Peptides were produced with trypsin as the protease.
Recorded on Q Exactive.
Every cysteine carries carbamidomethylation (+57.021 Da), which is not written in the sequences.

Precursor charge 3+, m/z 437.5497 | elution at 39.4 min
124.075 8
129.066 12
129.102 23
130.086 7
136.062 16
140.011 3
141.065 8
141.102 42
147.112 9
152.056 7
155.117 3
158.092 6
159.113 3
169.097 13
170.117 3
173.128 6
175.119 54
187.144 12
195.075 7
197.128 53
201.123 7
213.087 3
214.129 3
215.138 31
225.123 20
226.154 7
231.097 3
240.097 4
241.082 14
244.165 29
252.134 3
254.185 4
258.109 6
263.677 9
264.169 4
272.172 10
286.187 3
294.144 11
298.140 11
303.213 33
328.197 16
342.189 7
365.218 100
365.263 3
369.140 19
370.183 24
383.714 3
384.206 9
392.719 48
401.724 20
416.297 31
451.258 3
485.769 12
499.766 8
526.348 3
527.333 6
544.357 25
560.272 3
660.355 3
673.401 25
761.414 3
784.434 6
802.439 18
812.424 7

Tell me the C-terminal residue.
R (arginine).

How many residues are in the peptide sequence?
10 residues.

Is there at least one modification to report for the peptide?
Yes, report phosphorylation on S3.

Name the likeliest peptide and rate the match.
1) ELS[+79.9663]VEEQIKR: almost certain

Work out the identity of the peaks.
175.119 y1 | 392.719 y6-H2O++ | 303.213 y2 | 416.297 y3 | 215.138 a2 | 544.357 y4 | 673.401 y5 | 225.123 b2-H2O | 401.724 y6++ | 802.439 y6 | 328.197 y5-H2O++ | 485.769 y8-H3PO4++ | 527.333 y4-NH3 | 784.434 y6-H2O | 158.092 y1-NH3 | 264.169 y4-NH3++ | 286.187 y2-NH3 | 526.348 y4-H2O | 451.258 y7++

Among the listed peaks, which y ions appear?
y1, y2, y3, y4, y5, y6 and y7.

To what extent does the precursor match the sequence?
Computed m/z 437.5499, giving -0.5 ppm error.

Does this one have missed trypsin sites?
1 in total, after K9.

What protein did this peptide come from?
LIM domain and actin-binding protein 1 (Lima1, Q9ERG0), residues 733 to 742.